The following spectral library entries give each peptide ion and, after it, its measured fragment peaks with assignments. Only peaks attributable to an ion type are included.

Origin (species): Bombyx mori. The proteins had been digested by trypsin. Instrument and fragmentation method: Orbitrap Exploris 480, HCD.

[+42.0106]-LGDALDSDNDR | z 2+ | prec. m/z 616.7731
128.107 71 <a1>
158.093 7 <y1-NH3>
175.119 55 <y1>
185.129 12 <a2>
195.113 26 <b2-H2O>
213.124 17 <b2>
310.140 23 <b3-H2O>
328.151 100 <b3>
381.181 8 <b4-H2O>
399.188 21 <b4>
404.190 25 <y3>
519.220 6 <y4>
606.249 55 <y5>
703.268 6 <y6-H2O>
704.251 6 <y6-NH3>
721.276 76 <y6>
834.361 39 <y7>
905.399 23 <y8>
1020.422 19 <y9>
1077.446 17 <y10>
ID confidence: fairly high, 85%